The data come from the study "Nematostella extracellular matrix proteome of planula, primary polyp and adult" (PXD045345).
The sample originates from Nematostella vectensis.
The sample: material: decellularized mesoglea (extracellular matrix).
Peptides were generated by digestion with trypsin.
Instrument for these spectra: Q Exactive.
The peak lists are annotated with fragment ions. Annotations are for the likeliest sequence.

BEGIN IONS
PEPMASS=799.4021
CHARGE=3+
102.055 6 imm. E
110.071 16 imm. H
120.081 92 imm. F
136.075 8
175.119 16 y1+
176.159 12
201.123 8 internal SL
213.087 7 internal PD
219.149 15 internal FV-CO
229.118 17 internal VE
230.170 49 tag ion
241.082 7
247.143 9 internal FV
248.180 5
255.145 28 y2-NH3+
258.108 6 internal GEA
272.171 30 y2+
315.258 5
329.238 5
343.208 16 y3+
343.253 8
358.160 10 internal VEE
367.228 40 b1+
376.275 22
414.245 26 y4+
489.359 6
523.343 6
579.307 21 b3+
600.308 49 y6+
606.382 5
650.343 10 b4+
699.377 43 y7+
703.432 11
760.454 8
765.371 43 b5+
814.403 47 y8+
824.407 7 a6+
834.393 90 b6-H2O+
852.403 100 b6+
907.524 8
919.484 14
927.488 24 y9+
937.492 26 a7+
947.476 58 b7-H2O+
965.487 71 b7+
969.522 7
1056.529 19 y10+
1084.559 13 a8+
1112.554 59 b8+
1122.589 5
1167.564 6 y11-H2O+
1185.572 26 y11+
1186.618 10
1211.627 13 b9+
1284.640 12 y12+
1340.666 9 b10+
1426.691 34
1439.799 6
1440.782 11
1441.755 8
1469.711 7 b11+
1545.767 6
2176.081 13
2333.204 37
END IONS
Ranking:
1. (tmt)-HPDADSLFVEEIDVGEAAPR, secure, 99%
Modified residues: a TMT 6/10/11-plex tag on the N-terminus | Elemental formula: C102[13C]4H163N26[15N]O36 | Theoretical neutral mass: 2395.1859 Da | Precursor error: -0.6 ppm | Bond coverage: 17 of 19 | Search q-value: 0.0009 | From protein: tRNA-binding domain-containing protein (NEMVEDRAFT_v1g87276, A7RN11) | Location: 11-30 | Taxon: Nematostella vectensis | Precursor neutral mass: 2395.184 Da | Order not fixed by the main ion series: P2-D3, G15-E16